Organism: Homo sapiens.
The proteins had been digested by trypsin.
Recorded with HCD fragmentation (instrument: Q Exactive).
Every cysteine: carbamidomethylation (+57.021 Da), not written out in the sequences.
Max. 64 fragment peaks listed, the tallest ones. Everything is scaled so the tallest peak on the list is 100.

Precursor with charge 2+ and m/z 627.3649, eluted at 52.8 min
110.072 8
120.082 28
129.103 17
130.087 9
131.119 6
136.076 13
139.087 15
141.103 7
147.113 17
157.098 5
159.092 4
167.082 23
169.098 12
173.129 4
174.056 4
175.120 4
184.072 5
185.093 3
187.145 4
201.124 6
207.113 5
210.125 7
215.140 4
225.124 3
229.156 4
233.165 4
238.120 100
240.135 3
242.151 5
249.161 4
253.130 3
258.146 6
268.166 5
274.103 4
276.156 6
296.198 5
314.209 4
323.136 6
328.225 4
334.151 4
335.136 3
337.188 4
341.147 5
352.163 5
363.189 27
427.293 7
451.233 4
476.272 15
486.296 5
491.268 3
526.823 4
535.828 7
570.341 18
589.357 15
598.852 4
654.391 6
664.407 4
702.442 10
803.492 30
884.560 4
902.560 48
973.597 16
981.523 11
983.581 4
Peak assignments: int(S(-h2o)PA) 238.120, y8 902.560, y7 803.492, y3 363.189, y11 2+ 570.341, y1 147.113, y1-H2O 129.103, y9 973.597, y4 476.272, y5 589.357, y6 702.442, y1-NH3 130.087, y10 2+ 535.828, int(VTLL) 427.293, y2 276.156, y2-H2O 258.146, int(VTL-H2O) 296.198, b3 184.072, b5 352.163, int(PAV) 268.166, y10-H2O 2+ 526.823, y12 2+ 598.852, int(TLL) 328.225, int(S(-h2o)PAV) 337.188, int(VTL) 314.209, b6 451.233, b5-H2O 334.151
Peptide call: GGS(-h2o)PAVTLLISEK (0.85); or other (0.15)
Mods: dehydration on S3
Error: +10.0 ppm
Matched intensity: 62%
Protein: Cyclic GMP-AMP synthase (CGAS, Q8N884)
Protein's organism: Homo sapiens
Measured neutral mass: 1252.715 Da
Residues the ladder does not order: none